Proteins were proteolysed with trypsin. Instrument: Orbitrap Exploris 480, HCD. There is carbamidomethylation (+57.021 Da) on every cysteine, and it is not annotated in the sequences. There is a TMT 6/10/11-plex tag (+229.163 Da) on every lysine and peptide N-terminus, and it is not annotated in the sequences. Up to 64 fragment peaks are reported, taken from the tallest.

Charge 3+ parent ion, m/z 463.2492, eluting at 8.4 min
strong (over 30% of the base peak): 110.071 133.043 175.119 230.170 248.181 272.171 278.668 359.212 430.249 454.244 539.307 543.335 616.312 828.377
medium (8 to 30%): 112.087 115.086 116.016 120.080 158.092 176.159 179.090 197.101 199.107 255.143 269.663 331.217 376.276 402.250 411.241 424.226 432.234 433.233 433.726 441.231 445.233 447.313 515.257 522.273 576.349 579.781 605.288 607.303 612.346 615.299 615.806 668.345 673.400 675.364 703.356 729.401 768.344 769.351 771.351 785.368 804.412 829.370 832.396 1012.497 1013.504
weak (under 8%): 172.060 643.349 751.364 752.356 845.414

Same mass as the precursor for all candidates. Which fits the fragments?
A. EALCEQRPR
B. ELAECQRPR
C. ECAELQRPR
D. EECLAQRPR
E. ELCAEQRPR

Candidate A. How many b and y ions does each candidate match? 11 for A, 9 for B, 7 for C, 7 for D and 8 for E.

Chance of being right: 99%
Fragment matches:
  112.087 imm. R-NH3
  133.043 imm. C(cam)
  158.092 y1-NH3
  175.119 y1
  230.170 tag ion
  255.143 y2-NH3
  272.171 y2
  278.668 y4^2
  331.217 a1
  359.212 b1
  402.250 a2
  411.241 y3-NH3
  430.249 b2
  515.257 y8^2
  539.307 y4-NH3
  543.335 b3
  607.303 b8^2
  668.345 y5-NH3
  675.364 a4
  703.356 b4
  804.412 a5
  828.377 y6-NH3
  832.396 b5
  845.414 y6
  1012.497 y8-NH3
  1013.504 y8-NH3 13C